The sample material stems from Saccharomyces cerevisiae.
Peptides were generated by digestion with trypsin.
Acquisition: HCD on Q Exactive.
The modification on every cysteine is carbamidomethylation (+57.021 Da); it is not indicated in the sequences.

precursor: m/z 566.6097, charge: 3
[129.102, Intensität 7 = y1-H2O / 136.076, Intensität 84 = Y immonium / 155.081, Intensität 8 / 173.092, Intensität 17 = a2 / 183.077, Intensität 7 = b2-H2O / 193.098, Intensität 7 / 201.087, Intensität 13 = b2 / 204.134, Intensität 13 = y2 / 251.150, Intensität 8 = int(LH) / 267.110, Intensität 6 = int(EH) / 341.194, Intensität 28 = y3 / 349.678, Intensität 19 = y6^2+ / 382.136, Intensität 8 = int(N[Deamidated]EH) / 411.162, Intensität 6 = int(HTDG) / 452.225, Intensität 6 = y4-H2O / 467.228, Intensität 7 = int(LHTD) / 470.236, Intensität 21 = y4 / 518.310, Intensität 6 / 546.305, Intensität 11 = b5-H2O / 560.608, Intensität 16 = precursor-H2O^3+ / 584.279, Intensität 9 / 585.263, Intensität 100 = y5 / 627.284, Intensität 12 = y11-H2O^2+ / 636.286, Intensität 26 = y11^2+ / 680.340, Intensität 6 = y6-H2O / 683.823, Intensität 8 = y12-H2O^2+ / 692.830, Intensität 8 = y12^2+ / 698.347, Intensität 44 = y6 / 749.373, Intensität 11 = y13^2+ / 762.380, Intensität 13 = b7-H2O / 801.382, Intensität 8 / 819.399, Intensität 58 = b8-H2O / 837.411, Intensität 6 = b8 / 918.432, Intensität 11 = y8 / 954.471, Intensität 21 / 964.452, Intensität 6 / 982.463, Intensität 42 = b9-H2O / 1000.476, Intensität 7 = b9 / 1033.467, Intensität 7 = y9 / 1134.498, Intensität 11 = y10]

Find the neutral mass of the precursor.
The calculation (m/z − 1.00728) × 3 returns 1696.807 Da.

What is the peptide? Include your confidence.
EALLHTDGYIN[Deamidated]EHGK
ID confidence: 0.98
Alternative assignments: none found